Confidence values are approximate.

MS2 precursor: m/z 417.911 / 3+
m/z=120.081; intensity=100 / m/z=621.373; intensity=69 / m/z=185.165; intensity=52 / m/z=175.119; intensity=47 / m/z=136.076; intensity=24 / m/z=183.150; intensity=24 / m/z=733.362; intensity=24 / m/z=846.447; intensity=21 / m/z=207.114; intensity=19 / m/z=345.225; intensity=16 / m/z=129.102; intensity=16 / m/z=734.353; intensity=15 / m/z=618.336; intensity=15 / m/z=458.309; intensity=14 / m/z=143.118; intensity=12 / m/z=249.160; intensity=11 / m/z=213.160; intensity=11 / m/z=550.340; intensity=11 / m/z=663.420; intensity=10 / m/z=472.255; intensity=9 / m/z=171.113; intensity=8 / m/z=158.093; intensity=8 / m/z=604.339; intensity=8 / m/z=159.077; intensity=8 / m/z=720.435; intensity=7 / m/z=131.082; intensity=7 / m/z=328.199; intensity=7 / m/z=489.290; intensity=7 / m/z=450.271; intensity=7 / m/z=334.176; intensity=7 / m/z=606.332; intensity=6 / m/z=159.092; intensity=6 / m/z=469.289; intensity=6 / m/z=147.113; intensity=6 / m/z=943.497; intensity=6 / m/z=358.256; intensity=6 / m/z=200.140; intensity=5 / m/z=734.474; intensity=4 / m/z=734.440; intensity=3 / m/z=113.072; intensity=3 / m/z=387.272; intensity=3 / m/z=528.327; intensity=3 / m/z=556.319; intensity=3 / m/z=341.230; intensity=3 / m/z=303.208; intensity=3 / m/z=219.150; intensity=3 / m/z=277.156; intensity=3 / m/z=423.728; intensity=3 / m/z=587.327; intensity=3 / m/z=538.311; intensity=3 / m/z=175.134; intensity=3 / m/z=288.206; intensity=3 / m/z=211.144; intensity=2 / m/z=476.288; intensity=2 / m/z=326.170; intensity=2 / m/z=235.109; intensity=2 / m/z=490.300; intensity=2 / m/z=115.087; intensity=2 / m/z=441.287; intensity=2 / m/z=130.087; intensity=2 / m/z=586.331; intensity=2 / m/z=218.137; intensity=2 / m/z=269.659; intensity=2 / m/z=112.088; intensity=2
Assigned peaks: none made
Suggested sequence: unknown

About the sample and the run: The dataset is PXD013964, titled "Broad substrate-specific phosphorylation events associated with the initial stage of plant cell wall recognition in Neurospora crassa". The sample is from Neurospora crassa. Sample details: strain: FGSC 2489; genotype: wild type; medium: Vogel's salts, pre-grown on 2% sucrose; treatment: cellobiose; dose: 0.5%; time: 2 minute. Proteolytic enzyme: trypsin. The instrument used was Q Exactive.